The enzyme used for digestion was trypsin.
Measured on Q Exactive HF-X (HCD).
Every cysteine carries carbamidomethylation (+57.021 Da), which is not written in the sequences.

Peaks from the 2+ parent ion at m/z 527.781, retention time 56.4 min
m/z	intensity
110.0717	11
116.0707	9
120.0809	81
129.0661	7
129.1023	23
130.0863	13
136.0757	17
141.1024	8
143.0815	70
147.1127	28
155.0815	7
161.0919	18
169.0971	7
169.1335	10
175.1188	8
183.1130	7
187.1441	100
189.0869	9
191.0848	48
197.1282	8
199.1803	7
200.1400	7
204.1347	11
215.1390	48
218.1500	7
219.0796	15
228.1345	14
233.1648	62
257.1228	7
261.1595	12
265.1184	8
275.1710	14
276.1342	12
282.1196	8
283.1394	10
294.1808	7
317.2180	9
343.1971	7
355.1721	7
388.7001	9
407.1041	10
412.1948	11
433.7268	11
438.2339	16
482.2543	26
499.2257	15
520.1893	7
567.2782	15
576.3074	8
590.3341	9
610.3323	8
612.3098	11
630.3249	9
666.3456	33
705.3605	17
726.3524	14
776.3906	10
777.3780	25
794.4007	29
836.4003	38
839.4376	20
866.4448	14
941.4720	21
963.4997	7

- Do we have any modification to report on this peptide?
  Modifications to report: none.

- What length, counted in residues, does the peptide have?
  9 residues in total.

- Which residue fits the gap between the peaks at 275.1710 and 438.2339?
  Between the peaks lies a gap of 163.0629, matching tyrosine (Y), for which the residue mass is 163.0633.

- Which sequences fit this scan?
  IFQVEYAGK
P(correct): 99%

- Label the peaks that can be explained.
  147.1127,y1
204.1347,y2
275.1710,y3
438.2339,y4
567.2782,y5
666.3456,y6
794.4007,y7
941.4720,y8
261.1595,b2
129.1023,y1-H2O
130.0863,y1-NH3
776.3906,y7-H2O
777.3780,y7-NH3
388.7001,y7-H2O(2+)
233.1648,a2
120.0809,imm. F
136.0757,imm. Y
Likely interfering peptide: SMMDCIVAK, 2+, precursor 527.74. Ions: y2 218.1500, b2 219.0796, y3 317.2180, y5 590.3341, y6 705.3605, y7 836.4003